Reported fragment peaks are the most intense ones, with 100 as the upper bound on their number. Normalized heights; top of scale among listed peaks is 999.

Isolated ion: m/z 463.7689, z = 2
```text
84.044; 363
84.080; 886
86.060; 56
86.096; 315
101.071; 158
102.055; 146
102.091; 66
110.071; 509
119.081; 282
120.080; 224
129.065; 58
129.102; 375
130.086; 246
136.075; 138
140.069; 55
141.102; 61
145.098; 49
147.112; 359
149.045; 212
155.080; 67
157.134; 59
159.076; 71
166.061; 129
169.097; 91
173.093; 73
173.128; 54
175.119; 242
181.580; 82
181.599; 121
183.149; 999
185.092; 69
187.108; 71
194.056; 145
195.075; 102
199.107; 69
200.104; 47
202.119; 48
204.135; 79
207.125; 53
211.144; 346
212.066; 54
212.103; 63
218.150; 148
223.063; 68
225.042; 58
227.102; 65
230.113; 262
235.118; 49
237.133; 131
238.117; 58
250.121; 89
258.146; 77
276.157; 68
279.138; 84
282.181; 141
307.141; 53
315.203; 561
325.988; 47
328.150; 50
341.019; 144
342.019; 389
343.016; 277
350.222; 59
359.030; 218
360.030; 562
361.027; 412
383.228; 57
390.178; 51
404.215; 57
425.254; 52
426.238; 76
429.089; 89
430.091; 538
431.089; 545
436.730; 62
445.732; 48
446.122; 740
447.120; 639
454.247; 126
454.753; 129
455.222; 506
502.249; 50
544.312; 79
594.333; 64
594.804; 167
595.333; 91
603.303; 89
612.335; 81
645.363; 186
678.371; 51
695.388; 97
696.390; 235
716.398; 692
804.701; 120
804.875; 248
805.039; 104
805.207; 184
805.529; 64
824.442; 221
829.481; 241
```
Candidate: PLATTQPAK (confidence 0.99)
Modified residues: none
Formula: C41H71N11O13
Monoisotopic mass: 925.5233 Da
Mass error: -0.0 ppm
Share of listed intensity explained: 34%
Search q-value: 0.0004
Protein's organism: Homo sapiens
Measured neutral mass: 925.523 Da
Stretches of unproven order: T5-Q6
Peaks accounted for: 147.112 (y(1)), 218.150 (y(2)), 315.203 (y(3)), 544.312 (y(5)), 645.363 (y(6)), 716.398 (y(7)), 829.481 (y(8)), 211.144 (b(2)), 282.181 (b(3)), 383.228 (b(4)), 612.335 (b(6)), 129.102 (y(1)-H2O), 130.086 (y(1)-NH3), 425.254 (y(4)-H2O), 426.238 (y(4)-NH3), 183.149 (a(2)), 84.044 (imm(Q-NH3)), 84.080 (imm(K-NH3)), 86.096 (imm(L/I)), 101.071 (imm(Q))

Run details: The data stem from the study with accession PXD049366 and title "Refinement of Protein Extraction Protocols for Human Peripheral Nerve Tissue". Sample: Homo sapiens. The sample: material: sural nerve tissue, fresh frozen; extract: RIPA buffer then 8 M urea, Bullet Blender; dose: 10000 µg tissue. The peptides result from digestion with trypsin. MS2 spectra: HCD, acquired on Orbitrap Eclipse.